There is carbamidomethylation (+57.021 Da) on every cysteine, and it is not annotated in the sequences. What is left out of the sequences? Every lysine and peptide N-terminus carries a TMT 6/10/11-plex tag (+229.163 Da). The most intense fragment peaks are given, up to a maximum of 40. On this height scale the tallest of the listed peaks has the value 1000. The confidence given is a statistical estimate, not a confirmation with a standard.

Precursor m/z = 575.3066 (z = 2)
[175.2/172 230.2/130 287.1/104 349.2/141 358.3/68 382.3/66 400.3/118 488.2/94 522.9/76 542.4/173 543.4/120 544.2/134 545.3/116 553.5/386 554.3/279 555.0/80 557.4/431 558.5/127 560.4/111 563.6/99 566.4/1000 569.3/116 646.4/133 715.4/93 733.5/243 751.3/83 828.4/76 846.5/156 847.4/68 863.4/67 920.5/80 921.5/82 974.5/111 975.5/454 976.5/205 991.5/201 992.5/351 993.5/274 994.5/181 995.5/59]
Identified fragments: y1 = 175.2, y9 = 863.4, b4 = 488.2, b6 = 646.4, b7 = 733.5, b8 = 846.5, b9 = 975.5, y3-NH3 = 400.3, b7-H2O = 715.4, b8-H2O = 828.4, b1 or y2-NH3 = 287.1, precursor-H2O++ = 566.4, b8 13C = 847.4, b9 13C = 976.5
Peptide call: GGGSGTSLER (confident)
Theoretical neutral mass: 1148.5989 Da
Intensity explained: 42%
Backbone bonds with an ion: 6 of 9
Taxon: Homo sapiens
Observed mass: 1148.599 Da

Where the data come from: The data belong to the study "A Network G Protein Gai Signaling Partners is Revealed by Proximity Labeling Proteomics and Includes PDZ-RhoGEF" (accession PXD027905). Organism of origin: Homo sapiens. The study used BioID2 proximity labeling in intact cells to find proteins that selectively interact with the GTP-bound (active) form of Gαi1. Biotinylated proteins from cells expressing BioID2-tagged Gαi1 constructs, including a constitutively active mutant, were compared by TMT 10-plex quantitative proteomics. All conditions are multiplexed in one pooled, fractionated sample. The digest was prepared with trypsin. Instrument = Orbitrap Fusion; fragmentation = CID. Fragment tolerance: 0.5 m/z.